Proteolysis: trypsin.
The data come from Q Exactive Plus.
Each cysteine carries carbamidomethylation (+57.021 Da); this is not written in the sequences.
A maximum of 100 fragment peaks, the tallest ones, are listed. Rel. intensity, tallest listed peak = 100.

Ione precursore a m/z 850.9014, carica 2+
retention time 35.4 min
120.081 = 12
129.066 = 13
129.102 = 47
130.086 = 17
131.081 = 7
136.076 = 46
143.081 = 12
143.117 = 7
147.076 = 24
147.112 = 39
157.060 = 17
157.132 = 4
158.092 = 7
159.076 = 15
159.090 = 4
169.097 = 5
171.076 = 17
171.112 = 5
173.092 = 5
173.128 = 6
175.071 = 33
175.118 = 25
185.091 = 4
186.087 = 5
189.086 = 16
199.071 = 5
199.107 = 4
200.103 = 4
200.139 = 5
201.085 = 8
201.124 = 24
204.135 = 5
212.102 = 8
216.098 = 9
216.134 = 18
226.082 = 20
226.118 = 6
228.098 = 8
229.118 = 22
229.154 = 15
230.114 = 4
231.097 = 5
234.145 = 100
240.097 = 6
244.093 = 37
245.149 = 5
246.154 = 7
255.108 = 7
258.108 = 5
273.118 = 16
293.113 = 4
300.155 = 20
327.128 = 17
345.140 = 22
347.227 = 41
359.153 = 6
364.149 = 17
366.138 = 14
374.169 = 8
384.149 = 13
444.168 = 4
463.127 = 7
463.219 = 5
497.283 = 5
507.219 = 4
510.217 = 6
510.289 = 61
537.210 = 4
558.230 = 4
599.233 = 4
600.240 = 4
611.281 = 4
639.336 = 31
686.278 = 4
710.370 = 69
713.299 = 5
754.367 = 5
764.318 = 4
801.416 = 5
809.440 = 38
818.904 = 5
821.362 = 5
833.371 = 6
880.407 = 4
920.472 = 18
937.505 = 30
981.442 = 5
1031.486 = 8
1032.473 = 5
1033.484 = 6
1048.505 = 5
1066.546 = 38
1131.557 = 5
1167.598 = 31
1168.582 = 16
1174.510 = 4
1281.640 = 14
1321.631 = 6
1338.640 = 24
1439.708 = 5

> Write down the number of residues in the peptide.
The peptide has 16 residues.

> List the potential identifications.
1. SSSTGNTEQVAEYISK | 99%

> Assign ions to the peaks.
  147.11 y1
  234.15 y2
  347.23 y3
  510.29 y4
  639.34 y5
  710.37 y6
  809.44 y7
  937.51 y8
  1066.55 y9
  1167.60 y10
  1281.64 y11
  1338.64 y12
  1439.71 y13
  175.07 b2
  764.32 b8
  129.10 y1-H2O
  130.09 y1-NH3
  216.13 y2-H2O
  920.47 y8-NH3
  1321.63 y12-NH3
  157.06 b2-H2O
  244.09 b3-H2O
  345.14 b4-H2O
  147.08 a2
  131.08 int TG-CO
  143.12 int VA-CO
  159.08 int TG
  171.08 int ST-H2O
  171.11 int VA
  173.09 int AE-CO
  173.13 int IS-CO
  189.09 int ST
  201.09 int AE
  201.12 int IS
  216.10 int NT
  230.11 int EQ-CO
  231.10 int TE
  240.10 int EQ-H2O
  255.11 int TGN-H2O
  258.11 int EQ
  273.12 int TGN
  293.11 int EY
  300.16 int VAE
  359.15 int TEQ
  364.15 int AEY
  374.17 int TGNT
  463.22 int VAEY
  136.08 imm Y

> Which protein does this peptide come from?
Flavodoxin-like domain-containing protein (PTTT1_LOCUS35102, A0A8J9X989), residues 44 to 59.